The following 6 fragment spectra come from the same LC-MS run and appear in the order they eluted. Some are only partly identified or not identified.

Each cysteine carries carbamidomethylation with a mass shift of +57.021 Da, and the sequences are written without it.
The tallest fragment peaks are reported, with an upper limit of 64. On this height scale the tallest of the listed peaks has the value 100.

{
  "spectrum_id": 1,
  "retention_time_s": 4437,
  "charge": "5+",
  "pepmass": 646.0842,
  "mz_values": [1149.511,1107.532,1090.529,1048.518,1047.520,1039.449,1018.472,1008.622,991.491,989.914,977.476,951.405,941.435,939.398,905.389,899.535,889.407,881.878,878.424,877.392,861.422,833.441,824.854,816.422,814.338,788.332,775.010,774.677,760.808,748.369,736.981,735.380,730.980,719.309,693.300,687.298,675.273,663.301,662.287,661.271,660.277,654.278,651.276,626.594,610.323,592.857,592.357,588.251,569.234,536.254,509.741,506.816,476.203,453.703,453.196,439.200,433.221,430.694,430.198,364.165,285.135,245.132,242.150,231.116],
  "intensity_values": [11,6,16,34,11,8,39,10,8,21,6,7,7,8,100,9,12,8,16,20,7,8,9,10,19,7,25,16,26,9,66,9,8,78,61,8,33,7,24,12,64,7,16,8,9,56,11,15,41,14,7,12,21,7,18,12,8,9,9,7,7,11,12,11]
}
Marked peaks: internal-MV (231.116) | internal-LM (245.132) | y3 (364.165) | b3 (433.221) | b7(2+) (453.196) | y8(2+) (476.203) | b8(2+) (509.741) | y5 (536.254) | y10(2+) (569.234) | y16(3+) (588.251) | y17(3+) (626.594) | y6 (651.276) | y18(3+) (660.277) | b5 (662.287) | y12(2+) (675.273) | y19(3+) (693.300) | b6 (719.309) | y20(3+) (736.981) | y14(2+) (760.808) | y21(3+) (774.677) | y21(3+) iso1 (775.010) | y7 (814.338) | y15(2+) (824.854) | a7 (877.392) | y16(2+) (881.878) | b7 (905.389) | y17(2+) (939.398) | y8 (951.405) | y18(2+) (989.914) | b8 (1018.472) | y19(2+) (1039.449) | b9 (1149.511)
Interpretation: RFENDGWLMVTDNKGNPDGEHYDATCGK (75%); alternatively something unlisted (25%)

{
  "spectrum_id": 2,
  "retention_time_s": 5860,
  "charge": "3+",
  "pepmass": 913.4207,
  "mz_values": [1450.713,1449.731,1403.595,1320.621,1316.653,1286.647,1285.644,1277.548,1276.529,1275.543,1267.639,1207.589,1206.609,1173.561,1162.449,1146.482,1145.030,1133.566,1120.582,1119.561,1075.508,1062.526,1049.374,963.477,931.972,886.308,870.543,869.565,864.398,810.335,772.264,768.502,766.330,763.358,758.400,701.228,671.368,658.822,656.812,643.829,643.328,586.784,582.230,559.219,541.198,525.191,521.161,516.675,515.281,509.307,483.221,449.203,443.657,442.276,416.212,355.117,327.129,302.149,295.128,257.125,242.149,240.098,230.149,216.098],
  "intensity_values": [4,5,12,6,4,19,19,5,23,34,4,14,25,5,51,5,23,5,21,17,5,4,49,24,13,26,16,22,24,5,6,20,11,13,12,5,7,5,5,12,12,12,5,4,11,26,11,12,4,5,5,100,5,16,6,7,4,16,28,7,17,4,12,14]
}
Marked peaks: internal-QS (216.098) | internal-TK (230.149) | internal-IQ (242.149) | internal-QQ (257.125) | y2 (295.128) | internal-PGF (302.149) | b3 (355.117) | internal-TKGE (416.212) | b7(2+) (443.657) | y4 (449.203) | b8-NH3(2+) (516.675) | b8(2+) (525.191) | b4 (541.198) | y13-H2O(2+) (658.822) | b5 (701.228) | y7 (763.358) | b12(2+) (766.330) | b6 (772.264) | b7 (886.308) | y9 (963.477) | b8 (1049.374) | y11 (1119.561) | b20(2+) (1145.030) | b9 (1162.449) | y12 (1206.609) | b10 (1275.543) | y13-H2O (1316.653) | b11 (1403.595)
Interpretation: CGHWCANYIIQQSGVVTKGEPGFE as its M+1 isotope (99%)
Protein: Adenosine kinase (NEMVEDRAFT_v1g163941, A7RXR7); Order not shown by the fragments: C1-H3, G14-V15, V16-T17, K18-E20, P21-G22, F23-E24

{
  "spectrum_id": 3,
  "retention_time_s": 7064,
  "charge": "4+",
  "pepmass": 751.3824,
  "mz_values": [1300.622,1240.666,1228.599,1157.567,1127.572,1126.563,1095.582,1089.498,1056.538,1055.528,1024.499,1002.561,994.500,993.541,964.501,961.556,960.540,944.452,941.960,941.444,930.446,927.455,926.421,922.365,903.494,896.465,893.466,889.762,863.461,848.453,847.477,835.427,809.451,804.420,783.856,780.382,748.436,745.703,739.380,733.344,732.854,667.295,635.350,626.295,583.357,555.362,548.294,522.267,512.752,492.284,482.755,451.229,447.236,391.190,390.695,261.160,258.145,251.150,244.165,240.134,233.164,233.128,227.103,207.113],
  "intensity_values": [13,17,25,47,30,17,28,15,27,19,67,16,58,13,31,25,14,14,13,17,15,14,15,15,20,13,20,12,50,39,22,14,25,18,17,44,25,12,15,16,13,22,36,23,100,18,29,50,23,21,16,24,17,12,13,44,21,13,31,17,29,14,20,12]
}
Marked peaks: internal-LSG-H2O (240.134) | b2 (251.150) | internal-LSG (258.145) | b7(2+) (390.695) | b8(2+) (447.236) | b9(2+) (482.755) | y10(2+) (512.752) | y6 (626.295) | b6 (667.295) | y7 (739.380) | b7 (780.382) | b8 (893.466) | b9 (964.501) | y10 (1024.499)
Interpretation: HLMNNGLLALTGAQPSLSGTPGMLGYGMAK as its M+2 isotope (85%); alternatively HLMNNGLLALTGAQ[Deamidated]PSLSGTPGMLGYGMAK as its M+1 isotope (5%)
Protein: Dihydropteridine reductase (NEMVEDRAFT_v1g242045, A7S0R5); Order not shown by the fragments: H1-L2, M3-G6, L10-T20, P21-M23, G25-K30

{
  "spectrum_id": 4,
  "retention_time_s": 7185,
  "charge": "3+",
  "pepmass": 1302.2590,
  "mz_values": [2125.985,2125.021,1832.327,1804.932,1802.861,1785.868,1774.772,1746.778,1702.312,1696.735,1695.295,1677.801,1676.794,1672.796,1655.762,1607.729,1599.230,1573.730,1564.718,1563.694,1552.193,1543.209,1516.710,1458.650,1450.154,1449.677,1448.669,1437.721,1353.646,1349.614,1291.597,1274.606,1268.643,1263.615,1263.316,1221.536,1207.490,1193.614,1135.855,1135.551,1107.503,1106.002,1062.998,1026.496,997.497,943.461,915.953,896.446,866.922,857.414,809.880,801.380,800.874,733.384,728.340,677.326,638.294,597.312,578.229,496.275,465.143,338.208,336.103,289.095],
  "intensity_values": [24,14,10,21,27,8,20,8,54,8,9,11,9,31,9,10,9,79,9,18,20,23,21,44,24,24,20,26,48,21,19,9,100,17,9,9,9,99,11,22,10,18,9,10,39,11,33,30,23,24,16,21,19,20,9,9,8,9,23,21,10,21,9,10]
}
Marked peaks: y3 (336.103) | b3-H2O (338.208) | y4 (465.143) | b5-H2O (496.275) | y5 (578.229) | internal-PHDVID (677.326) | y19(2+) (1062.998) | y11 (1207.490) | y13 (1448.669) | b27(2+) (1449.677) | y27(2+) (1458.650) | y14 (1563.694) | b30(2+) (1599.230) | y15 (1676.794) | y15 iso1 (1677.801) | y33(2+) (1774.772) | y19 (2125.021)
Interpretation: EILGTCQSVGCTVDGMAPHDVIDKINSGEIEIEDSD as its M+1 isotope (90%)
Order not shown by the fragments: E1-L3, G4-V9, G10-A17, P18-V21, K24-I25, N26-S27, G28-I30, D34-D36

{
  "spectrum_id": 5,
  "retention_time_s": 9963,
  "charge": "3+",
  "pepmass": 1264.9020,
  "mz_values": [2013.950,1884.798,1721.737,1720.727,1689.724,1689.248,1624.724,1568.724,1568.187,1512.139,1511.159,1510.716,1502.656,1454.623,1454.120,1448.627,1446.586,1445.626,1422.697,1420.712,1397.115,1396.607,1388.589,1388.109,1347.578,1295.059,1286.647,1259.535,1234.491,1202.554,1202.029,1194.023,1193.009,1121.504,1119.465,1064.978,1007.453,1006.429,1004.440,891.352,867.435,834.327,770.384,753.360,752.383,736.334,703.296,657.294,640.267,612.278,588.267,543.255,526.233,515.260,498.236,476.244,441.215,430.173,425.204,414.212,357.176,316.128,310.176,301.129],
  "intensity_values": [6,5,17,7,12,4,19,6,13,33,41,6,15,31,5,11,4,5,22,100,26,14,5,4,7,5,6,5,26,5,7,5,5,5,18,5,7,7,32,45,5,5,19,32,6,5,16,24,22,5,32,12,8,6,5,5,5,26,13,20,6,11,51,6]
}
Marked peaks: internal-NW (301.129) | y2 (310.176) | internal-WE (316.128) | internal-ENI (357.176) | b3 (414.212) | y3 (425.204) | internal-NWE (430.173) | a4 (515.260) | b4-NH3 (526.233) | b4 (543.255) | y4 (588.267) | b5-NH3 (640.267) | b5 (657.294) | y5 (703.296) | b6-H2O (752.383) | b6-NH3 (753.360) | b6 (770.384) | y6 (834.327) | y7 (891.352) | y8 (1004.440) | y9 (1119.465) | y20-H2O(2+) (1193.009) | y20(2+) (1202.029) | y10 (1234.491) | y21(2+) (1259.535) | y22(2+) (1295.059) | y11 (1347.578) | y24-H2O(2+) (1388.109) | y24-NH3(2+) (1388.589) | y24(2+) (1397.115) | y25-H2O(2+) (1445.626) | y12 (1448.627) | y25(2+) (1454.623) | y26-NH3(2+) (1502.656) | y26(2+) (1511.159) | y28(2+) (1624.724) | y29(2+) (1689.248) | y15 (1721.737) | y16 (1884.798)
Interpretation: INWENILDGFADQFDKYGSQ[Deamidated]TIDDIGMDYDYK as its M+2 isotope (80%); alternatively INWENILDGFADQ[Deamidated]FDKYGSQTIDDIGMDYDYK as its M+2 isotope (10%)
Protein: Metalloendopeptidase (NEMVEDRAFT_v1g92285, A7RSP5)

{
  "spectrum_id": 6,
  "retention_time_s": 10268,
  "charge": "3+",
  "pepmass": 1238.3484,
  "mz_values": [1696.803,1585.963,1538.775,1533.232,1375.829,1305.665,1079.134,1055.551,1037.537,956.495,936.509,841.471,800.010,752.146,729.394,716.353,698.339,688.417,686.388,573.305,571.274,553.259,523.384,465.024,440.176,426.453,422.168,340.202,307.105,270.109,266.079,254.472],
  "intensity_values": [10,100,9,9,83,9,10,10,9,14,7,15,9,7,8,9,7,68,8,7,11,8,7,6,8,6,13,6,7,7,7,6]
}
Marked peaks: internal-PDG (270.109) | internal-PDGSTL (571.274) | y6 (573.305) | y7 (686.388) | y14(2+) (688.417) | b8 (841.471) | b9 (956.495) | b10-H2O (1037.537) | b10 (1055.551) | y14 (1375.829) | b15-H2O (1538.775) | y16 (1585.963)
Interpretation: LGTEVELVDVGTETLPDGSTLPLPPVLLGILGSNPAK as its M+1 isotope (60%); alternatively something unlisted (40%)

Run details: Species: Nematostella vectensis. Protein digestion was performed with trypsin. How were the spectra acquired? On Q Exactive, using HCD.